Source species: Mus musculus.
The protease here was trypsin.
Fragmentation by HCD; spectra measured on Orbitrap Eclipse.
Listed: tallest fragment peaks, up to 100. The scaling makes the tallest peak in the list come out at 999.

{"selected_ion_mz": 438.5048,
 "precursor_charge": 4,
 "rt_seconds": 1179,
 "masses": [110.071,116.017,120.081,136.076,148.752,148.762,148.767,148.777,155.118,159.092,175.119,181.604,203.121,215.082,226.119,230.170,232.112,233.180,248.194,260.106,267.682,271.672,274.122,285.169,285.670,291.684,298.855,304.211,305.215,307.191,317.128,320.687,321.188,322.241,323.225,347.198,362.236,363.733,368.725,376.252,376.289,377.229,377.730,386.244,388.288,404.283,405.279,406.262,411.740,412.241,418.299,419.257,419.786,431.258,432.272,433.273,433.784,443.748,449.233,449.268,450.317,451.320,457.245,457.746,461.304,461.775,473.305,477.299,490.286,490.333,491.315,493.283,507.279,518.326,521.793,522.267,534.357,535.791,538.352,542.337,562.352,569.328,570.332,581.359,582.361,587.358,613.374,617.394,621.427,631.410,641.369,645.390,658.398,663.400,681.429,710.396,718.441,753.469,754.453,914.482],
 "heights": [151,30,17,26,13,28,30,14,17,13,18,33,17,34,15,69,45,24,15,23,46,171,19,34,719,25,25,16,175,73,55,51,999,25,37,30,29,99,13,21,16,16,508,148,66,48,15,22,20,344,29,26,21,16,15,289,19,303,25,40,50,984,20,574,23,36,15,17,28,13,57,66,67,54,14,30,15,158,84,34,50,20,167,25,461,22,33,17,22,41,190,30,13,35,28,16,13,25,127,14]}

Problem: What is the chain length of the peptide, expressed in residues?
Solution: Peptide length = 10 residues.

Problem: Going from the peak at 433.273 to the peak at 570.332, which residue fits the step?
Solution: Peak-to-peak difference 137.059; matches histidine (H), residue mass 137.059.

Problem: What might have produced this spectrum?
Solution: [TMTpro]-QHALC[Carbamidomethyl]VGVMK[TMTpro]
Certainty: 0.99

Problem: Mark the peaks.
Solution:
imm(H): 110.071
internal C[Carbamidomethyl]V-CO: 232.112
internal C[Carbamidomethyl]V: 260.106
internal LC[Carbamidomethyl]: 274.122
b2 2+: 285.670
y2 2+: 291.684
whole tag: 305.215
internal C[Carbamidomethyl]VG: 317.128
b3 2+: 321.188
b4-H2O 2+: 368.725
b4 2+: 377.730
a1: 405.279
b1: 433.273
b5-NH3 2+: 449.233
y1: 451.320
b5 2+: 457.746
b6 2+: 507.279
b7 2+: 535.791
a2: 542.337
b2: 570.332
y2: 582.361
a3: 613.374
b3: 641.369
y3: 681.429
b4: 754.453
b5: 914.482

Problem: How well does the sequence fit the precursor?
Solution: The computed m/z is 438.5043; the error is therefore +1.2 ppm.

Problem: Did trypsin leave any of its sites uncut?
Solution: None present.

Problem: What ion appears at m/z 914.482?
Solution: m/z 914.482 = b5; the first 5 residues (QHALC), charge 1+.